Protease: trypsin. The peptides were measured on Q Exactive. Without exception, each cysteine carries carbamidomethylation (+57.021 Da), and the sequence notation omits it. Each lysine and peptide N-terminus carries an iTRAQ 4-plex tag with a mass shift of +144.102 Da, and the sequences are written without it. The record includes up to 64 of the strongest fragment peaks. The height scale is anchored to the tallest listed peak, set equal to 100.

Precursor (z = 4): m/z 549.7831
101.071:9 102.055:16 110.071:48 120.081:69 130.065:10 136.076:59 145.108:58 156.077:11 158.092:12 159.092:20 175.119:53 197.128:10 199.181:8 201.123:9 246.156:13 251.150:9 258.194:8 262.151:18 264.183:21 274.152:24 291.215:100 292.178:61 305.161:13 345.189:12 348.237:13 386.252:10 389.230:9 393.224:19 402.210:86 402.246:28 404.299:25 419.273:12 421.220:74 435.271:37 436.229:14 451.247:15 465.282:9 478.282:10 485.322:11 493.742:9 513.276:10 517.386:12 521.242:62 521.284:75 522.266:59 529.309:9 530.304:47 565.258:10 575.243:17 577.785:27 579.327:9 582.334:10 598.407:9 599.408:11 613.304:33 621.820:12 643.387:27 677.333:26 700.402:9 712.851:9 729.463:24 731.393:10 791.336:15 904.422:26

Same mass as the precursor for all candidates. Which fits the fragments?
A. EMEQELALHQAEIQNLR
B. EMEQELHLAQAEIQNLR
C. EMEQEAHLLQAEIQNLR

Answer B: EMEQELHLAQAEIQNLR.

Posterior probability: 0.99
Peak annotations:
m/z 521.24: b7^2
m/z 145.11: intact tag
m/z 175.12: y1
m/z 110.07: imm(H)
m/z 530.30: y4
m/z 435.27: internal LHLA
m/z 613.30: b9^2
m/z 402.25: y3
m/z 643.39: y5
m/z 577.79: b8^2
m/z 677.33: b10^2
m/z 904.42: b6
m/z 274.15: b1
m/z 102.06: imm(E)
m/z 791.34: b5
m/z 246.16: a1
m/z 158.09: y1-NH3
m/z 513.28: y4-NH3
m/z 101.07: imm(Q)
m/z 712.85: b11^2